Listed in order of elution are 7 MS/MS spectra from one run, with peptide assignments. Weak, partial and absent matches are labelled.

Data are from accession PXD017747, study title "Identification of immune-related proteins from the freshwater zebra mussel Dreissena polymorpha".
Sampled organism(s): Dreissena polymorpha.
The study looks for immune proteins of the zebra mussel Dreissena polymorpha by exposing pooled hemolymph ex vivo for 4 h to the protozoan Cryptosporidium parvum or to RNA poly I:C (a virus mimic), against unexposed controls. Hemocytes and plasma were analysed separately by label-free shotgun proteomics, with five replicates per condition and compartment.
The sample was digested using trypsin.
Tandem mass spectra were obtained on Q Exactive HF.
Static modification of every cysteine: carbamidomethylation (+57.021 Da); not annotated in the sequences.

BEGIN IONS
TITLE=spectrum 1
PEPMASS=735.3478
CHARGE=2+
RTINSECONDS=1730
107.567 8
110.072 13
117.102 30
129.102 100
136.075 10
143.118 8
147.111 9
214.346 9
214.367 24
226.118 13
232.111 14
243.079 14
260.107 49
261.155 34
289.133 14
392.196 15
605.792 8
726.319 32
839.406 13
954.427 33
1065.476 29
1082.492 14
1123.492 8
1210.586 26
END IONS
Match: VCKQDLGGGYMNK 0.99
Modifications: only the fixed ones; Precursor mass error: +0.5 ppm; Source protein: Sema domain-containing protein (DPMN_105722, A0A9D4K3P0); Taxon: Dreissena polymorpha
Fragment annotation: 129.102: y1-H2O | 136.075: immonium Y | 147.111: y1 | 232.111: a2 | 260.107: b2 | 261.155: y2 | 289.133: int CK | 392.196: y3 | 605.792: y11²⁺ | 726.319: y7 | 839.406: y8 | 954.427: y9 | 1065.476: y10-NH3 | 1082.492: y10 | 1210.586: y11

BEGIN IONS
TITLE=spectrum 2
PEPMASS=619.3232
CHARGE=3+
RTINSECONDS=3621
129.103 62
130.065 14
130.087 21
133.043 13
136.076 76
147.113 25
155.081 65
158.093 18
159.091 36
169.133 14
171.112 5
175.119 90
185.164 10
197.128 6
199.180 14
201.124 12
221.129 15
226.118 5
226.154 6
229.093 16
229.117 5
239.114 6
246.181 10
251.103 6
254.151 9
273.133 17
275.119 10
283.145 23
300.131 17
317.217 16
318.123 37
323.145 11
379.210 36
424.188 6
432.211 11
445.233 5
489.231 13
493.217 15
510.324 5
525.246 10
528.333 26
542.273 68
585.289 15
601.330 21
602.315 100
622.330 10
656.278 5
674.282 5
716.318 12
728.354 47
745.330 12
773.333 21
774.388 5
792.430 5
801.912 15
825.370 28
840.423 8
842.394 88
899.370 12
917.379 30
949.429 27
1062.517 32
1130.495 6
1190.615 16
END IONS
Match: GPVNNALKIDCDLEAVK 0.99
Modifications: only the fixed ones; Precursor mass error: -1.7 ppm; Source protein: Uncharacterized protein (DPMN_186670, A0A9D4DQ24); Taxon: Dreissena polymorpha
Fragment annotation: 129.103: y1-H2O | 130.087: y1-NH3 | 133.043: immonium C(cam) | 147.113: y1 | 155.081: b2 | 226.154: a3 | 246.181: y2 | 254.151: b3 | 317.217: y3 | 801.912: y14²⁺ | 949.429: y8 | 1062.517: y9 | 1190.615: y10
Another precursor seems to contribute: GQHTSYADGVNWYGFR (3+), giving 175.119: y1 | 323.145: b3 | 379.210: y3 | 542.273: y4 | 728.354: y5 | 745.330: b7 | 842.394: y6 | 917.379: b9

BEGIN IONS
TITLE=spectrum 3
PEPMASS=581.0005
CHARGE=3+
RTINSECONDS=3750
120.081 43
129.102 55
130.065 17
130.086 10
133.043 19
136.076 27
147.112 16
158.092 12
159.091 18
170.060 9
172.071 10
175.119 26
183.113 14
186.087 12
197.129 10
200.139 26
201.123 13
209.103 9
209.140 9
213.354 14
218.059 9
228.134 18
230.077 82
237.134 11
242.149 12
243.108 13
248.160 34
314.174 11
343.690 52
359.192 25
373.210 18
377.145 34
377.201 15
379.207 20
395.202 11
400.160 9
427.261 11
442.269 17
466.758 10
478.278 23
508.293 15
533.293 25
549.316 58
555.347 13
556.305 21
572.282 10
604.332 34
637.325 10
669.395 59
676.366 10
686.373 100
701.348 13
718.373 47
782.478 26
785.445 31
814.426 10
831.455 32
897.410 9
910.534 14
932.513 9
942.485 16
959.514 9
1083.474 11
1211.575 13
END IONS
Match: NLKAELLQLNAGVETK 0.50; alternatively NLKAEILQLNAGVETK 0.50
These differ only by I and L, which have the same mass.
Fragment annotation (first sequence): 129.102: y1-H2O | 130.086: y1-NH3 | 147.112: y1 | 200.139: a2 | 228.134: b2 | 243.108: int NAG | 248.160: y2 | 359.192: y3-H2O | 377.201: y3 | 427.261: b4 | 442.269: int LKAE | 533.293: y5 | 556.305: b5 | 604.332: y6 | 669.395: b6 | 701.348: y7-NH3 | 718.373: y7 | 782.478: b7 | 814.426: y8-NH3 | 831.455: y8 | 910.534: b8 | 942.485: y9-NH3 | 959.514: y9

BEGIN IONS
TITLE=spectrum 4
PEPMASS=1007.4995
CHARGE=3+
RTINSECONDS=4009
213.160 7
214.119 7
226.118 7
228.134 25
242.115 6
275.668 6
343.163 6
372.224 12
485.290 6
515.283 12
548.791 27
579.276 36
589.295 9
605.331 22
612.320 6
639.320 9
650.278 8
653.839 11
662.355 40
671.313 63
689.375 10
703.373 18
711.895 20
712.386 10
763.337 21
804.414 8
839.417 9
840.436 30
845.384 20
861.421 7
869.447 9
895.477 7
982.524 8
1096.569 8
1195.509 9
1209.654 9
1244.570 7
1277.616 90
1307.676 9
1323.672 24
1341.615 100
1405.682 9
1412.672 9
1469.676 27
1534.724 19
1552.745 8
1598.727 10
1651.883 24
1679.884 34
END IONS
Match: KEARPGTELNLNVEGAPGSTCFIGM[Oxidation]LDK 0.90
Modifications: oxidation on M25; Precursor mass error: +0.8 ppm
Fragment annotation: 214.119: int NV | 226.118: int GAP | 228.134: int LN | 242.115: int PGS | 343.163: int NVE | 485.290: b4 | 515.283: y5-CH4SO | 548.791: b10²⁺ | 579.276: y5 | 605.331: b11²⁺ | 653.839: b12-NH3²⁺ | 662.355: b12²⁺ | 671.313: y12²⁺ | 703.373: b13-NH3²⁺ | 711.895: b13²⁺ | 839.417: y7 | 840.436: b16²⁺ | 869.447: b8 | 982.524: b9 | 1096.569: b10 | 1209.654: b11 | 1244.570: y11 | 1277.616: y12-CH4SO | 1341.615: y12 | 1405.682: y14-CH4SO | 1412.672: y13 | 1469.676: y14 | 1534.724: y15-CH4SO | 1598.727: y15 | 1651.883: a16 | 1679.884: b16

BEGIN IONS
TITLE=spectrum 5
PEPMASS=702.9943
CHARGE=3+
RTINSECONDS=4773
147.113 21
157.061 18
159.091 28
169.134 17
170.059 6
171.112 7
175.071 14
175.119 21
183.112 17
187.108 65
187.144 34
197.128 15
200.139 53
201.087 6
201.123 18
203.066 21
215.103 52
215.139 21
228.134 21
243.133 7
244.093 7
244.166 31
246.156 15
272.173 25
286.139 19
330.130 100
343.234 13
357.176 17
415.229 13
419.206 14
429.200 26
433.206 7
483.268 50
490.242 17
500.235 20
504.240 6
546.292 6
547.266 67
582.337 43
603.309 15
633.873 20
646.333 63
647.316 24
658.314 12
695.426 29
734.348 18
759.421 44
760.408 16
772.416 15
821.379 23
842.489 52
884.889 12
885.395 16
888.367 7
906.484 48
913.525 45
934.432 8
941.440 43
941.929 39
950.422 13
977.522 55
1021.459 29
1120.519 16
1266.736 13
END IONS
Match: SDESPVSWVVAEYQDGNPK 0.90
Modifications: none; Precursor mass error: +3.3 ppm; Source protein: Coactosin-like protein (DPMN_149713, A0A9D4J1C8); Taxon: Dreissena polymorpha
Fragment annotation: 147.113: y1 | 159.091: immonium W | 175.071: a2 | 203.066: b2 | 244.166: y2 | 415.229: y4 | 658.314: y6 | 821.379: y7 | 888.367: b8 | 950.422: y8 | 1021.459: y9 | 1120.519: y10

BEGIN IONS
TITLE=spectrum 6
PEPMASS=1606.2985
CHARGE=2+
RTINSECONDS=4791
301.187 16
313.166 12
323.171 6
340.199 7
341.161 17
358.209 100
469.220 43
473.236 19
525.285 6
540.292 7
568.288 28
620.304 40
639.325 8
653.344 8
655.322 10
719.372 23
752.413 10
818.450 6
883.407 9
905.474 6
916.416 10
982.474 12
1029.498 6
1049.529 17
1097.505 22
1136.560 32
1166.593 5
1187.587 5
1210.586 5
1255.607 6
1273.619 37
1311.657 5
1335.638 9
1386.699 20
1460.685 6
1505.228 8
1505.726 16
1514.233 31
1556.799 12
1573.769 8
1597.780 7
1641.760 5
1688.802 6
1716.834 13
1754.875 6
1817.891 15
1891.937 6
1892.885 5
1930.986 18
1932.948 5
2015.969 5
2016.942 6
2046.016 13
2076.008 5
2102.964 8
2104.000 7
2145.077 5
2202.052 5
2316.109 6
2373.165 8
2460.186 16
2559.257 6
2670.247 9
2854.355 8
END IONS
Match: ALPGWQVSGGNVDLTCGIIHSGSSVVFDGPGK 0.99
Modifications: only the fixed ones; Precursor mass error: +1.8 ppm; Source protein: Reelin (DPMN_004902, A0A9D4RW06); Taxon: Dreissena polymorpha
Fragment annotation: 301.187: y3 | 340.199: y4-H2O | 341.161: int PGW | 358.209: y4 | 469.220: int PGWQ | 473.236: y5 | 525.285: b5 | 568.288: int PGWQV | 620.304: y6 | 653.344: b6 | 655.322: int PGWQVS | 719.372: y7 | 752.413: b7 | 818.450: y8 | 905.474: y9 | 1029.498: b20-H2O²⁺ | 1049.529: y11 | 1136.560: y12 | 1166.593: b12 | 1255.607: y13-H2O | 1273.619: y13 | 1335.638: y27-NH3²⁺ | 1386.699: y14 | 1505.228: y30-H2O²⁺ | 1505.726: y30-NH3²⁺ | 1514.233: y30²⁺ | 1556.799: y16 | 1597.780: prec-NH3²⁺ | 1716.834: y17 | 1817.891: y18 | 1930.986: y19 | 2046.016: y20 | 2076.008: b20 | 2145.077: y21 | 2202.052: b22-H2O | 2316.109: y23 | 2373.165: y24 | 2460.186: y25 | 2559.257: y26 | 2670.247: y27-NH3 | 2854.355: b28

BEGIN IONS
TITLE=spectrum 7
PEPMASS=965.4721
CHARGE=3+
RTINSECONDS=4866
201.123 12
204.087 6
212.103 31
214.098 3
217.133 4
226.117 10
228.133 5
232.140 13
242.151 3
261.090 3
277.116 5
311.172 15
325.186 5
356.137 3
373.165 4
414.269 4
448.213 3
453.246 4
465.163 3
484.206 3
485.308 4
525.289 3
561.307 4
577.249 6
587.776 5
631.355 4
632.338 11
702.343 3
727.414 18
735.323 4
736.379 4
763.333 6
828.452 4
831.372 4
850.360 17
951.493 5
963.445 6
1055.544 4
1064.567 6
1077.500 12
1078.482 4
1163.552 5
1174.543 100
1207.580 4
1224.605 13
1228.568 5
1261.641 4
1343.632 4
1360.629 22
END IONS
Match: SKIFM[Oxidation]ITNLCPNVWPNLSWCNQR 0.90
Modifications: oxidation on M5; Precursor mass error: +4.1 ppm; Source protein: Cellulase (DPMN_050895, A0A9D4HNF6); Taxon: Dreissena polymorpha
Fragment annotation: 201.123: int LS | 212.103: int PN | 228.133: int NL | 311.172: int PNV | 325.186: int PNL | 577.249: y4 | 587.776: y9²⁺ | 763.333: y5 | 850.360: y6 | 951.493: b8 | 963.445: y7 | 1064.567: b9 | 1077.500: y8 | 1174.543: y9 | 1207.580: b10-NH3 | 1224.605: b10 | 1360.629: y10